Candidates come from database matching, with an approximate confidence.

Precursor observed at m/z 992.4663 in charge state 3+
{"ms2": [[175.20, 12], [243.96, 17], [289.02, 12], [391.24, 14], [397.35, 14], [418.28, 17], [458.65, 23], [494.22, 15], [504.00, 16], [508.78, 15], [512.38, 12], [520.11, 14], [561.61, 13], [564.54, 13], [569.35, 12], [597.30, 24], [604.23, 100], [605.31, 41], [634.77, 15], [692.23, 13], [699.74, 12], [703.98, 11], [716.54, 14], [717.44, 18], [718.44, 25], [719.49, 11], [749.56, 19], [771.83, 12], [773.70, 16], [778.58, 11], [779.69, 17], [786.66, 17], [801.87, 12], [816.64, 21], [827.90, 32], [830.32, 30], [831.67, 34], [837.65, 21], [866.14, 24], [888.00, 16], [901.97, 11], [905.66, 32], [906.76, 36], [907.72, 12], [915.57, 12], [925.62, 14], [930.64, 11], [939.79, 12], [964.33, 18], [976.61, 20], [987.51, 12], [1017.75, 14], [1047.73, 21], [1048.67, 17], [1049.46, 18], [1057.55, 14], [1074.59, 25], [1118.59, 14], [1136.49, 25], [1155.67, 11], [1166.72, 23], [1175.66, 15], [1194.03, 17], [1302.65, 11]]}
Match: LGIHASPTC(+57.02)SMAFGDAGGATGWLIGEENR (90%)
Mods: carbamidomethylation on C9
Chemical formula: C127H195N37O42S2
Theoretical neutral mass: 2974.3702 Da
Intensity explained: 30%
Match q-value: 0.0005
From protein: 3-methylmercaptopropionyl-CoA dehydrogenase (KEC54_23040, A0AAX3WFE2)
Location: 250-278
Protein's organism: Methylorubrum extorquens
Observed mass: 2974.377 Da
Order taken from the database: L1-S10, A12-F13, G14-G17, A19-G21, G25-E26
Fragment ions:
ion	m/z
y1	175.20
y2	289.02
y3	418.28
y5	604.23
y6	717.44
y7	830.32
y8++	508.78
y12	1302.65
y16++	801.87
y19++	976.61
b11	1155.67
b17++	837.65
b18++	866.14
y15++ or b15++	773.70
y5 isotope	605.31

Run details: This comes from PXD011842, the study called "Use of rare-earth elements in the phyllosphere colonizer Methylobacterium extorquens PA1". Sample species: Methylorubrum extorquens PA1. Experimental condition: strain: PA1; material: bacterial cells. Protease used: trypsin. The fragmentation method was HCD, and the measurements were made on Orbitrap Fusion. Fragment masses are of low resolution, good to about 0.5 m/z.